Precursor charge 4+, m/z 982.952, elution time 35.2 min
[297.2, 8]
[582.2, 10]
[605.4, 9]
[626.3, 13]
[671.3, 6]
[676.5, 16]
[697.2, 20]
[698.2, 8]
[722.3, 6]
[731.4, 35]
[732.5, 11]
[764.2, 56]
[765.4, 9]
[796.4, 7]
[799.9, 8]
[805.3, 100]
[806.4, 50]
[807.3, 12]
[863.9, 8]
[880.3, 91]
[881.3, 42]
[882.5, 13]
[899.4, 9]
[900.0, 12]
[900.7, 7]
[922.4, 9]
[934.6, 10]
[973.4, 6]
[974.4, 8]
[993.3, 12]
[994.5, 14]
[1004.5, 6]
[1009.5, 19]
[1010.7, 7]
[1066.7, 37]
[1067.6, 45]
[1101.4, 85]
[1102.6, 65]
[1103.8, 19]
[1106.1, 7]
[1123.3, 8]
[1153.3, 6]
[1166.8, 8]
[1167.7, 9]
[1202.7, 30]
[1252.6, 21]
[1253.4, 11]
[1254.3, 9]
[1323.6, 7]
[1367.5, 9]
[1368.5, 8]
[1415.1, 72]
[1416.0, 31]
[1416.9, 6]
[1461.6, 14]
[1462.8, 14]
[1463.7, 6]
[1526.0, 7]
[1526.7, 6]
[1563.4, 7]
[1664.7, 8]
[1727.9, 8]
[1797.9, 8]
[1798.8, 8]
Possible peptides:
  [TMTpro]-DGQAEPAQPEQAAEAPAESSAQPNQLEPGASS[Phospho]PER: 70%
  [TMTpro]-DGQAEPAQPEQAAEAPAESSAQPNQLEPGAS[Phospho]SPER: 15%
These differ only in where the modification sits.
Protein match: Zinc finger and BTB domain-containing protein 20 (Zbtb20, Q8K0L9) | Protein's organism: Mus musculus | Neutral mass: 3927.779 Da
Assigned peaks (best match):
605.4: b3
676.5: b4
731.4: y13²⁺
764.2: b12²⁺
805.3: b5
806.4: b5 isotope
863.9: b14²⁺
880.3: y8
881.3: y8 isotope
973.4: b7
1009.5: y9
1066.7: y20²⁺
1101.4: b8
1102.6: b8 isotope
1153.3: y23-H3PO4²⁺
1166.8: y22²⁺
1252.6: y25-H3PO4²⁺
1461.6: y13
1462.8: y13 isotope
1526.7: b12
1797.9: b15
1798.8: b15 isotope

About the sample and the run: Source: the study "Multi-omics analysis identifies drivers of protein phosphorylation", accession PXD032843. Species of origin: Mus musculus. Conditions of this sample: strain: Collaborative Cross strains (mixed in multiplex); material: kidney; treatment: fasted 6 hours; extract: Fe-NTA phosphopeptide enrichment; multiplexed samples: male and female mice of 58 Collaborative Cross strains plus pooled reference. Protease used: trypsin. Peptide fragmentation: CID. Fragment tolerance: 0.5 m/z.